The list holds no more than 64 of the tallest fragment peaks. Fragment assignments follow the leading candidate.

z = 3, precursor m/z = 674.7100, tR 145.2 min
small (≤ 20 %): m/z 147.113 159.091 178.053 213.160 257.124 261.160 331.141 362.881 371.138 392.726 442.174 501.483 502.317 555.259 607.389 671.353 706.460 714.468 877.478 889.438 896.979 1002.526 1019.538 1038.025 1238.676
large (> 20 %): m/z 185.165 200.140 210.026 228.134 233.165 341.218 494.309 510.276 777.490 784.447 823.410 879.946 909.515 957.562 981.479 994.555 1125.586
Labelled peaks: {"y1": 147.113, "y4": 494.309, "y5": 607.389, "y6": 706.460, "y7": 777.490, "y9": 994.555, "y10": 1125.586, "y11": 1238.676, "b2": 213.160, "b3": 341.218, "b6": 671.353, "b7": 784.447, "y16-NH3++": 896.979, "a2": 185.165, "VQ-CO internal": 200.140, "VQ internal": 228.134, "QQ internal": 257.124, "QMA internal": 331.141}
Assignment: IVQQMAILMGC[Carbamidomethyl]AVLPHLK
Certainty: confident
Other contenders: none
Molecular formula: C90H156N24O22S3 | Precursor mass error: +4.6 ppm | Share of listed intensity explained: 55% | Backbone bonds with an ion: 11 of 17 | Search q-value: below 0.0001 | Protein: Splicing factor 3B subunit 1 domain-containing protein (sftb-1, G5EEQ8) | Protein positions: 685-702 | Order not shown by the fragments: I1-V2, Q4-A6, G10-C11, P15-L17

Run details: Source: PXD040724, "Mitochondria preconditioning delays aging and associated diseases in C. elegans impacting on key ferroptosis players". The sample was taken from Caenorhabditis elegans. Experimental condition: material: whole worms; extract: tryptic digest of worm lysate. Digestion was done with trypsin. The instrument was Q Exactive.